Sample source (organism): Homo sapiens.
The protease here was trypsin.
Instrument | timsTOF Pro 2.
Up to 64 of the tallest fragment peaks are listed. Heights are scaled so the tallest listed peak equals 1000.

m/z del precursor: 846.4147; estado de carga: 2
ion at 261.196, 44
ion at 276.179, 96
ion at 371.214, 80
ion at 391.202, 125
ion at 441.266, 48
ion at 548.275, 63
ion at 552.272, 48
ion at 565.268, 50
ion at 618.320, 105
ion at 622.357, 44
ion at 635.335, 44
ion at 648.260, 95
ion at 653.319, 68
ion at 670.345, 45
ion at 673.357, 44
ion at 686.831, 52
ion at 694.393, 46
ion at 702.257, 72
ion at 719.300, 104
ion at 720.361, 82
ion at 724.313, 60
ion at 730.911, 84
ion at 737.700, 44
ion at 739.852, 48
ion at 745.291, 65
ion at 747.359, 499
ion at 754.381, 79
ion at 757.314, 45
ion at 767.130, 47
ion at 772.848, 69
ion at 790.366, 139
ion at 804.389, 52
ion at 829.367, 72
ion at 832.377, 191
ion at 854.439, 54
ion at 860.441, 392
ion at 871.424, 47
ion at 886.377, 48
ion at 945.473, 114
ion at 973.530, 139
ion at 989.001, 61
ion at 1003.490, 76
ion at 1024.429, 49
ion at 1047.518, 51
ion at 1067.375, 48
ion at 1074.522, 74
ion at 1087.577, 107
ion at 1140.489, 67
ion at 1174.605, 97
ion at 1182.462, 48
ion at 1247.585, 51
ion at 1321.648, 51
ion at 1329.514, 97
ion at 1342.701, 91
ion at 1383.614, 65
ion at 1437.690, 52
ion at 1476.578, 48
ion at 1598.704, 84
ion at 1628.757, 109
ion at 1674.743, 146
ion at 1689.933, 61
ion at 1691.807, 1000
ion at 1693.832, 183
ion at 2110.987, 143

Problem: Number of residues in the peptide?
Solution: The peptide is 15 residues long.

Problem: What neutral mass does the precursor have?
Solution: 1690.815 Da. Working: subtract the proton mass 1.00728 from the m/z, then multiply by 2.

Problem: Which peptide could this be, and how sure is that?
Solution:
* IAADM(ox)SNIIENLDTR (confident)

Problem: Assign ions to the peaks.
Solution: 747.359 (y(6)); 860.441 (y(7)); 832.377 (b(8)); 973.530 (y(8)); 945.473 (b(9)); 1087.577 (y(9)); 618.320 (y(5)); 719.300 (b(7)); 1174.605 (y(10)); 1074.522 (b(10)); 804.389 (a(8)); 1321.648 (y(11))

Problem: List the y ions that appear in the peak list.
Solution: y5, y6, y7, y8, y9, y10 and y11.

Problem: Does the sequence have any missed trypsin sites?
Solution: Zero missed sites.

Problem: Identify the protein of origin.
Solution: Phospholipase D1 (PLD1, Q13393), residues 17 to 31.